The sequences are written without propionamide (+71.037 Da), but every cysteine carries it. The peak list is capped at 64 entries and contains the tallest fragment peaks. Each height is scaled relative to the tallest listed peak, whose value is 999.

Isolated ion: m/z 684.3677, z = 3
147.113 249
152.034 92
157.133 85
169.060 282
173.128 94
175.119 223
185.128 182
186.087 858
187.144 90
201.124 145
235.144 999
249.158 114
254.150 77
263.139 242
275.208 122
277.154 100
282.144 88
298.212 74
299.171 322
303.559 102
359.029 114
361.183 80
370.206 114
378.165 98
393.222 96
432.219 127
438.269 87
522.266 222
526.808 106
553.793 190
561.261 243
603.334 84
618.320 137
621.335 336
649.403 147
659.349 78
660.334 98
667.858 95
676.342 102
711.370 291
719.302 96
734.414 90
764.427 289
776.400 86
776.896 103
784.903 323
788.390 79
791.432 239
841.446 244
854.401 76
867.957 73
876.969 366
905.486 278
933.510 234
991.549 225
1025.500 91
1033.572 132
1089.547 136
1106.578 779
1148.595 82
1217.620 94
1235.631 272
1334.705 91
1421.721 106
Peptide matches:
* GQLALFSVSDKNGLVEFAR (99%)
Modifications: none; Precursor error: -1.7 ppm; Share of listed intensity explained: 53%; Backbone bonds with an ion: 16 of 18; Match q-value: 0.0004; Peptide ends: one end was not made by the enzyme; Residues whose order the peaks leave open: G1-Q2, F17-A18
Peak identities:
147.113 249 unassigned
152.034 92 unassigned
157.133 85 internal LA-28
169.060 282 b2-17
173.128 94 unassigned
175.119 223 y1
185.128 182 internal LA
186.087 858 b2
187.144 90 unassigned
201.124 145 unassigned
235.144 999 unassigned
249.158 114 unassigned
254.150 77 unassigned
263.139 242 unassigned
275.208 122 unassigned
277.154 100 unassigned
282.144 88 b3-17
298.212 74 internal LAL
299.171 322 b3
303.559 102 unassigned
359.029 114 unassigned
361.183 80 unassigned
370.206 114 b4
378.165 98 unassigned
393.222 96 y3
432.219 127 unassigned
438.269 87 unassigned
522.266 222 y4
526.808 106 unassigned
553.793 190 unassigned
561.261 243 unassigned
603.334 84 y5-18
618.320 137 y11(2+)
621.335 336 y5
649.403 147 unassigned
659.349 78 b13(2+)
660.334 98 unassigned
667.858 95 y12(2+)
676.342 102 unassigned
711.370 291 y13(2+)
719.302 96 unassigned
734.414 90 y6
764.427 289 unassigned
776.400 86 y14-17(2+)
776.896 103 y14-17(2+)+i
784.903 323 y14(2+)
788.390 79 unassigned
791.432 239 y7
841.446 244 y15(2+)
854.401 76 unassigned
867.957 73 y16-18(2+)
876.969 366 y16(2+)
905.486 278 y8
933.510 234 y17(2+)
991.549 225 unassigned
1025.500 91 unassigned
1033.572 132 y9
1089.547 136 unassigned
1106.578 779 unassigned
1148.595 82 y10
1217.620 94 y11-18
1235.631 272 y11
1334.705 91 y12
1421.721 106 y13

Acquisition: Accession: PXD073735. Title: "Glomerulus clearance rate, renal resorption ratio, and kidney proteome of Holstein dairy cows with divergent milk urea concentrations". The biological material was derived from Bos taurus. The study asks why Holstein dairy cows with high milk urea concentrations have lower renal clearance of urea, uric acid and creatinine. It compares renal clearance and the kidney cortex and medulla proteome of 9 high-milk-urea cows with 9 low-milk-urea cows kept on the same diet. Conditions of this sample: strain: German Holstein; material: kidney cortex and medulla; medium: total mixed ration, 15% crude protein. Proteolysis: trypsin. Data acquired on Q Exactive HF.